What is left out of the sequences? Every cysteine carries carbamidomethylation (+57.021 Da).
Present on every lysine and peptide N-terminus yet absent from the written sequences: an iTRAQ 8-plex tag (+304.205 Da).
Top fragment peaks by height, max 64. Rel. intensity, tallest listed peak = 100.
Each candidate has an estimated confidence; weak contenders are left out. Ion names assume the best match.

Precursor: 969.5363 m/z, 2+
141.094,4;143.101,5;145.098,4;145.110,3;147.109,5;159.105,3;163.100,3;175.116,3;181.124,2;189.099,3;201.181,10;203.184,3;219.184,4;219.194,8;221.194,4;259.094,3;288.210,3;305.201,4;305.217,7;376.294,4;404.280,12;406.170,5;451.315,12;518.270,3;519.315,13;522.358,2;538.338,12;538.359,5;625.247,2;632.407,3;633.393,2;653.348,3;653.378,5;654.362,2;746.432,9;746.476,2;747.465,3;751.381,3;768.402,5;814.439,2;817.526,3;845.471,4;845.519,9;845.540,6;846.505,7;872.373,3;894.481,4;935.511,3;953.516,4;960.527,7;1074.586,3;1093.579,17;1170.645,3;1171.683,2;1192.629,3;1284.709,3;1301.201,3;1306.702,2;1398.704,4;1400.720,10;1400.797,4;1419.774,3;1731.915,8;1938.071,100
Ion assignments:
- 404.280: b1
- 451.315: y1
- 519.315: b2
- 538.359: y2
- 653.378: y3
- 746.432: b4
- 751.381: y4-NH3
- 768.402: y4
- 845.519: b5
- 960.527: prec-H2O²⁺
- 1093.579: y7
- 1170.645: b8
- 1192.629: y8
- 1306.702: y9
- 1400.720: b10
- 1419.774: y10
- 1938.071: prec
Putative IDs: {"VDLNVPLDDN[Deamidated]SK": 0.99}
Mods: deamidation on N10
Monoisotopic mass: 1937.0567 Da
Error: +0.7 ppm
Measured neutral mass: 1937.058 Da
Residues the ladder does not order: P6-D8

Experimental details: The sample is from Arachis hypogaea. Conditions of this sample: run type: fraction series; material: shell; extract: high-pH reversed-phase peptide fraction; itraq channels: mixed treatment conditions. Digestion of the proteins employed trypsin. Recorded on TripleTOF 5600.